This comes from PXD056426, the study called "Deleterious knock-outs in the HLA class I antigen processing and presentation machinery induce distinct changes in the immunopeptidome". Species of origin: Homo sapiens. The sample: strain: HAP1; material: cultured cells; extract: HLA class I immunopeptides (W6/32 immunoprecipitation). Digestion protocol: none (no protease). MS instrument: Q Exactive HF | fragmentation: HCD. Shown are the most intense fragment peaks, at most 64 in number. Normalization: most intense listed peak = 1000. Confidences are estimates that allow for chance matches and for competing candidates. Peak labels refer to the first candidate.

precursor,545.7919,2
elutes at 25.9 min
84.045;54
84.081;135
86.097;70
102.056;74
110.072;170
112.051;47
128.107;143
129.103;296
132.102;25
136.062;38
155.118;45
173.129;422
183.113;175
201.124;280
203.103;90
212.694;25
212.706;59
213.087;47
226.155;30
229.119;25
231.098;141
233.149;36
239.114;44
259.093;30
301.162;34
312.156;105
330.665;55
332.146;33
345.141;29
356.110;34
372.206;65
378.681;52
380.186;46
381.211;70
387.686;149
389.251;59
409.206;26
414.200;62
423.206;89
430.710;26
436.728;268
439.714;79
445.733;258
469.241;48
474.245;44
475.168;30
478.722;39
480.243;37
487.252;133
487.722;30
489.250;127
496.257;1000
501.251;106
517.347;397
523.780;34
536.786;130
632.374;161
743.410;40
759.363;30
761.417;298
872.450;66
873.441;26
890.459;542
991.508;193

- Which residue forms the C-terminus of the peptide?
  That is leucine or isoleucine (L/I).

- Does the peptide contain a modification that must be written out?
  No modifications to list.

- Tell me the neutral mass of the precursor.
  First m/z − 1.00728, then × 2: 1089.569 Da.

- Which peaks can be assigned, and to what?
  [(132.102, "y1 +L"), (233.149, "y2 +T"), (389.251, "y3 +R"), (517.347, "y4 +K"), (632.374, "y5 +D"), (761.417, "y6 +E"), (381.211, "y6++"), (890.459, "y7 +E"), (445.733, "y7++"), (991.508, "y8 +T"), (496.257, "y8++"), (201.124, "b2 +VT"), (480.243, "b8++"), (743.410, "y6-H2O"), (372.206, "y6-H2O++"), (872.450, "y7-H2O"), (873.441, "y7-NH3"), (436.728, "y7-H2O++"), (487.252, "y8-H2O++"), (183.113, "b2-H2O"), (312.156, "b3-H2O"), (173.129, "a2"), (536.786, "precursor-H2O++"), (203.103, "int. TE-CO"), (213.087, "int. TE-H2O"), (231.098, "int. TE"), (259.093, "int. EE"), (475.168, "int. TEED"), (84.045, "imm E-H2O"), (84.081, "imm K-NH3"), (86.097, "imm L/I"), (102.056, "imm E")]

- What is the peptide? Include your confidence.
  {"VTEEDKRTL": "99%"}

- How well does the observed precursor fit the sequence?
  With a calculated m/z of 545.7906, the error comes to +2.4 ppm.